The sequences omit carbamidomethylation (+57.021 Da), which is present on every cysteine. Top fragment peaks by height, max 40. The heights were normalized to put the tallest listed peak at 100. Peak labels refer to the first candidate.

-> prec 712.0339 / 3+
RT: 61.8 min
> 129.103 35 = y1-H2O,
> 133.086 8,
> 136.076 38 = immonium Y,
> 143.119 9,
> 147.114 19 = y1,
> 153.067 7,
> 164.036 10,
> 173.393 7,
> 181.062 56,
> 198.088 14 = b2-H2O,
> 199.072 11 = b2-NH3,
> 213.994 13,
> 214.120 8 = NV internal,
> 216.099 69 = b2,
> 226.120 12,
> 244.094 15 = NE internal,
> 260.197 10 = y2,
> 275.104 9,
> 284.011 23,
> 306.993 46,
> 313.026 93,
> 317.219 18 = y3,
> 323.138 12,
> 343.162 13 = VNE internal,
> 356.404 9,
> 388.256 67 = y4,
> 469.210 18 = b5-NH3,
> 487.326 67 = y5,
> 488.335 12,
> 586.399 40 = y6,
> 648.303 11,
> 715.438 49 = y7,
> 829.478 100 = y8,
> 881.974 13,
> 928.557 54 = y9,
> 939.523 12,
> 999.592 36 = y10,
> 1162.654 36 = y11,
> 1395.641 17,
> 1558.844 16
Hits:
- SQGNVDNKEYAVNEVVAGIK 99%
Formula: C91H148N26O33 | Calculated mass: 2133.0702 Da | Share of listed intensity explained: 64% | Bond coverage: 12 of 19 | Order not shown by the fragments: S1-Q2, G3-E9

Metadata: The sample analysed here came from Homo sapiens. Digestion enzyme: trypsin. Method used for fragmentation: HCD.